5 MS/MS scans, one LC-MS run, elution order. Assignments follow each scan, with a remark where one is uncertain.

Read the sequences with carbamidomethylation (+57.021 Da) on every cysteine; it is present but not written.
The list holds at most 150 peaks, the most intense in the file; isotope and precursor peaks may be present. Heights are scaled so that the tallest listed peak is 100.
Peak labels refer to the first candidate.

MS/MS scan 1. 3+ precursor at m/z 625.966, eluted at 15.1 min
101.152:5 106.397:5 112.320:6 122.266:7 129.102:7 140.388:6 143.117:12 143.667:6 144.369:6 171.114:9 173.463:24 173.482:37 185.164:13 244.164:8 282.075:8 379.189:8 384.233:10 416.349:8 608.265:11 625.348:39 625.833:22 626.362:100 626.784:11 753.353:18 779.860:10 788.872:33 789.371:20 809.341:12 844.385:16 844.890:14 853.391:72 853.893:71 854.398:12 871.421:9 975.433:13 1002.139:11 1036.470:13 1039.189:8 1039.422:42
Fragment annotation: 753.35: y12++; 788.87: y13++; 853.39: y14++; 171.11: b2+; 129.10: y1-H2O+; 779.86: y13-H2O++; 844.39: y14-H2O++; 143.12: a2+; 789.37: y13++ isotope; 844.89: y14-H2O++ isotope; 853.89: y14++ isotope; 854.40: y14++ 2nd isotope
Proposed peptide: AVEATEEHDDEHRPIK
Reliability: uncertain, 60%

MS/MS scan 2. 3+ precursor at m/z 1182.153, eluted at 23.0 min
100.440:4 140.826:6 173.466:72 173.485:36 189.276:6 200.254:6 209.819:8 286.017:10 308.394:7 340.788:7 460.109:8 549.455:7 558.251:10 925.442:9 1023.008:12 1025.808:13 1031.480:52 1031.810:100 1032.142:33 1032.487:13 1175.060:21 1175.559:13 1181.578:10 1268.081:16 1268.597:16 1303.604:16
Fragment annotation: none
Proposed peptide: not identified

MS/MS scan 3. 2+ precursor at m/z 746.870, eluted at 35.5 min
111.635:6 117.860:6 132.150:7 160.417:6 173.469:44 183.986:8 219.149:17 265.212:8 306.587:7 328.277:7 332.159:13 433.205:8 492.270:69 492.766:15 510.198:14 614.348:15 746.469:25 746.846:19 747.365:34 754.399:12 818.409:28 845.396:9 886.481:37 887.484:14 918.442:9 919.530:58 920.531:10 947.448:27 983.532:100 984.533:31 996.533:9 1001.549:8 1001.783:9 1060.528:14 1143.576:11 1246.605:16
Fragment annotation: 614.35: y6+; 818.41: y8+; 947.45: y9+; 1060.53: y10+; 1246.61: y12+; 433.21: b4+; 996.53: y10-CH4SO+; 219.15: a2+
Proposed peptide: VFGELEGM[Oxidation]PVAEAK
Reliability: probable, 90%
Chemical formula: C66H105N15O22S
Bonds covered: 5 of 13

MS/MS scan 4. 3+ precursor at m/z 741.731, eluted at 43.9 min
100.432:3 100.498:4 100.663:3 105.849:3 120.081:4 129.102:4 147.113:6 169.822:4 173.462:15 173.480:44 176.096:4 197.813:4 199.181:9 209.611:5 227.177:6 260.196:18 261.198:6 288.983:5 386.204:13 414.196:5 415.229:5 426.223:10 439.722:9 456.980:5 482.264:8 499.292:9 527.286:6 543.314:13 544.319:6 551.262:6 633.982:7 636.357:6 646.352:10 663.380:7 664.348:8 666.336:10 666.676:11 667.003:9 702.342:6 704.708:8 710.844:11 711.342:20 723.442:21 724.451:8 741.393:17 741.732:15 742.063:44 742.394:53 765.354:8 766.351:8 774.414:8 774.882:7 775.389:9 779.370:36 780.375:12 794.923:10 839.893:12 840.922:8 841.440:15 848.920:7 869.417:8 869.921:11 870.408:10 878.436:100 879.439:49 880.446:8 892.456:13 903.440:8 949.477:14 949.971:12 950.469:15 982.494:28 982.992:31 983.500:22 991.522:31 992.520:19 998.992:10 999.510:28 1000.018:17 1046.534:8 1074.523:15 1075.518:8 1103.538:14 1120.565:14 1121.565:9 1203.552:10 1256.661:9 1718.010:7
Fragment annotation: 147.11: y1+; 260.20: y2+; 543.31: y5+; 794.92: y14++; 949.48: y17++; 998.99: y18++; 666.34: y18+++; 227.18: b2+; 840.92: b15++; 982.49: b18++; 129.10: y1-H2O+; 1046.53: y19-H2O++; 774.41: b14-H2O++; 199.18: a2+; 741.73: precursor+++; 120.08: imm(F); 261.20: y2+ isotope; 544.32: y5+ isotope; 666.68: y18+++ isotope; 949.97: y17++ isotope; 950.47: y17++ 2nd isotope; 982.99: b18++ isotope; 983.50: b18++ 2nd isotope
Proposed peptide: LIVDGHAITVFNERDPADIK
Reliability: probable, 85%
Chemical formula: C99H159N27O31
Bonds covered: 6 of 19

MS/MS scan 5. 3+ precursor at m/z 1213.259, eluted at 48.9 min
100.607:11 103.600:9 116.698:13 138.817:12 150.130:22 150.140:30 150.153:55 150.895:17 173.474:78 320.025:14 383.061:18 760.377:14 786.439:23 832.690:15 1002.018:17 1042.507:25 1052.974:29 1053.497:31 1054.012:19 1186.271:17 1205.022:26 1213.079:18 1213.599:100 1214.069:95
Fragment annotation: none
Proposed peptide: no peptide assigned

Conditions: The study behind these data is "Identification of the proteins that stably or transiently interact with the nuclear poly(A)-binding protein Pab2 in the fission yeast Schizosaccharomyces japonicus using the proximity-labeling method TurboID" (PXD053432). Sample organism: Schizosaccharomyces japonicus. Proteolytic enzyme: trypsin. The measurements used Orbitrap Fusion as the mass spectrometer and HCD for fragmentation.